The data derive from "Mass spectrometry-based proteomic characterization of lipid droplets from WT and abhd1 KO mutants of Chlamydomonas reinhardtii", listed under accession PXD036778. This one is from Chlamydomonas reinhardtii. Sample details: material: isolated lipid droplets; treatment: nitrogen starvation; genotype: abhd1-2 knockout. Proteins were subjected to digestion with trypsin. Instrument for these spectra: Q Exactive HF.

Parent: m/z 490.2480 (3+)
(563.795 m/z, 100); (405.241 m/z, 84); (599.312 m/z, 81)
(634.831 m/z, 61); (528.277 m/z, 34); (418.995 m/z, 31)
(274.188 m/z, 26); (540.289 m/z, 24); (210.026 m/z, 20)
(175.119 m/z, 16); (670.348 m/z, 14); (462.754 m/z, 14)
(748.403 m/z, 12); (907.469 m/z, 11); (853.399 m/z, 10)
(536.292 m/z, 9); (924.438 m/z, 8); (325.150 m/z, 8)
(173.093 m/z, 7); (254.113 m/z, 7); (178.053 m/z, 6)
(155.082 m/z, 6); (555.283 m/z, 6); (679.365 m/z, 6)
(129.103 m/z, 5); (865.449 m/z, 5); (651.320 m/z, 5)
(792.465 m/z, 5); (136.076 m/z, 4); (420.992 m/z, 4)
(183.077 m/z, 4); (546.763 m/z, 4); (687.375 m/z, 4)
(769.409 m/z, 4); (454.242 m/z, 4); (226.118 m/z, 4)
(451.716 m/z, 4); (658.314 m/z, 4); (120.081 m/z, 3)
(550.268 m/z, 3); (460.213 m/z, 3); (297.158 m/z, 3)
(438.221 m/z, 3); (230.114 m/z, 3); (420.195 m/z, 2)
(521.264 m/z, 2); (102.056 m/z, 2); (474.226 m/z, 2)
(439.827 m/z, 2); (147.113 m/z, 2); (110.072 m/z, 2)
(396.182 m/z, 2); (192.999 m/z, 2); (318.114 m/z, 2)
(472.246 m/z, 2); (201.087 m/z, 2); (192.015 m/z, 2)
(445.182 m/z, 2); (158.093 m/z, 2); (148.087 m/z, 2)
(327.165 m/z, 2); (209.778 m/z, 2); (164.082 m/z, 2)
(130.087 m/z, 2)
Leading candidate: EAAAAMDLRHEVR 0.99
Formula: C60H101N21O20S | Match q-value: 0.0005 | Taxon: Chlamydomonas reinhardtii | Measured neutral mass: 1467.722 Da | Order taken from the database: L8-R9, H10-E11
What each peak is:
(563.795 m/z, 100) y9 2+; (405.241 m/z, 84) y6 2+; (599.312 m/z, 81) y10 2+
(634.831 m/z, 61) y11 2+; (528.277 m/z, 34) y8 2+; (418.995 m/z, 31) ?
(274.188 m/z, 26) y2; (540.289 m/z, 24) y4; (210.026 m/z, 20) ?
(175.119 m/z, 16) y1; (670.348 m/z, 14) y12 2+; (462.754 m/z, 14) y7 2+
(748.403 m/z, 12) ?; (907.469 m/z, 11) y7-NH3; (853.399 m/z, 10) ?
(536.292 m/z, 9) internal LRHE; (924.438 m/z, 8) ?; (325.150 m/z, 8) b4-H2O
(173.093 m/z, 7) a2; (254.113 m/z, 7) b3-H2O; (178.053 m/z, 6) ?
(155.082 m/z, 6) ?; (555.283 m/z, 6) y9-NH3 2+; (679.365 m/z, 6) y5-NH3
(129.103 m/z, 5) ?; (865.449 m/z, 5) ?; (651.320 m/z, 5) ?
(792.465 m/z, 5) ?; (136.076 m/z, 4) ?; (420.992 m/z, 4) ?
(183.077 m/z, 4) b2-H2O; (546.763 m/z, 4) ?; (687.375 m/z, 4) ?
(769.409 m/z, 4) ?; (454.242 m/z, 4) y7-NH3 2+; (226.118 m/z, 4) ?
(451.716 m/z, 4) ?; (658.314 m/z, 4) ?; (120.081 m/z, 3) ?
(550.268 m/z, 3) ?; (460.213 m/z, 3) ?; (297.158 m/z, 3) ?
(438.221 m/z, 3) ?; (230.114 m/z, 3) ?; (420.195 m/z, 2) ?
(521.264 m/z, 2) ?; (102.056 m/z, 2) a1; (474.226 m/z, 2) ?
(439.827 m/z, 2) ?; (147.113 m/z, 2) ?; (110.072 m/z, 2) imm H
(396.182 m/z, 2) ?; (192.999 m/z, 2) ?; (318.114 m/z, 2) internal AMD
(472.246 m/z, 2) ?; (201.087 m/z, 2) b2; (192.015 m/z, 2) ?
(445.182 m/z, 2) ?; (158.093 m/z, 2) y1-NH3; (148.087 m/z, 2) ?
(327.165 m/z, 2) ?; (209.778 m/z, 2) ?; (164.082 m/z, 2) ?
(130.087 m/z, 2) ?